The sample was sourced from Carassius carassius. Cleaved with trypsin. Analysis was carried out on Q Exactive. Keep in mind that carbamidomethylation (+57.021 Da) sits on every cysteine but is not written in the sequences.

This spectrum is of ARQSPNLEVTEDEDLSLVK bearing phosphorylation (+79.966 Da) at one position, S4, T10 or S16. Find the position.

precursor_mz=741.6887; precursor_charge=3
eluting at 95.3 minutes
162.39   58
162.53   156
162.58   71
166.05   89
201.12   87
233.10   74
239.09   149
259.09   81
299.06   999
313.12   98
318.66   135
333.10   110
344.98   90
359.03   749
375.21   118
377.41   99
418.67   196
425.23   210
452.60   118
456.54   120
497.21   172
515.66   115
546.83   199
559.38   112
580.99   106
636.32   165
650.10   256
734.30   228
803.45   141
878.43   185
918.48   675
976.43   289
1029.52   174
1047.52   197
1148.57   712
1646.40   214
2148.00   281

The observation of b6 at 734.30, b8 at 976.43 and y10 at 1148.57 is consistent with S4 and inconsistent with T10. Ion evidence (y8 at 918.48, b8 at 976.43 and y10 at 1148.57) fits S4, not S16. ARQS[Phospho]PNLEVTEDEDLSLVK, modified at S4.

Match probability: 0.99
Annotated peaks:
  201.12 int VT
  318.66 b6-H3PO4^2+
  375.21 b7-H3PO4^2+
  425.23 b4-H3PO4
  559.38 y5
  636.32 b6-H3PO4
  734.30 b6
  803.45 y7
  918.48 y8
  976.43 b8
  1029.52 y9-H2O
  1047.52 y9
  1148.57 y10